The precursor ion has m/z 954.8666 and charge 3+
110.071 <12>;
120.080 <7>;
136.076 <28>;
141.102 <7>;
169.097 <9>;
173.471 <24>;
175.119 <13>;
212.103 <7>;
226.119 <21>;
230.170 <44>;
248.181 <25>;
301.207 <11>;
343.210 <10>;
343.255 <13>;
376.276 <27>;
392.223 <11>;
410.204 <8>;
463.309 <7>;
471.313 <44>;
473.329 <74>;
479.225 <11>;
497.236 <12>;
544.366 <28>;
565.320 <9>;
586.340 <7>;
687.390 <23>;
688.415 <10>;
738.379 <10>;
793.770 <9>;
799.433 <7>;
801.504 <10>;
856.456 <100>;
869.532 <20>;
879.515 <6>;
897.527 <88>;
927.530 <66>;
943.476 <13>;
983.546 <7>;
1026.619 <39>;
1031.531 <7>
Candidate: (+229.16)-APTSTPLPPSQSIQTTPQLSQPK(+229.16)
Reliability: 90%
Modifications: a TMT 6/10/11-plex tag on the N-terminus and a TMT 6/10/11-plex tag on K23 | Molecular formula: C121[13C]8H214N30[15N]2O40 | Precursor mass error: -4.3 ppm | Explained intensity: 49% | Backbone bonds with an ion: 9 of 22 | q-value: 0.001 | Protein match: Early meiotic induction protein 1 (CTHT_0007440, G0RYP7) | Species: Chaetomium thermophilum | Order taken from the database: P2-S4, P6-L7, P8-T16, P17-Q18, S20-Q21
Peaks accounted for: {"y1": 376.276, "y2": 473.329, "y4": 688.415, "y5": 801.504, "y7": 1026.619, "y16^2": 983.546, "b1": 301.207, "b4": 586.340, "b5": 687.390, "b7": 897.527, "b7-H2O": 879.515, "a3": 471.313, "a7": 869.532, "PPSQ internal": 410.204, "PPSQS internal": 497.236, "intact tag": 230.170}

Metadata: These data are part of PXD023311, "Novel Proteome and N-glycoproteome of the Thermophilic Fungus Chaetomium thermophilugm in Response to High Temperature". The biological material was derived from Thermochaetoides thermophila. Recorded for this sample: strain: CGMCC 3.17990; material: mycelium; medium: CCM medium; time: 3 days growth; temperature: 30, 50 and 55 °C mixed in one TMT set; fraction: 4. enzyme=trypsin. Mass spectrometer Q Exactive Plus, fragmentation HCD.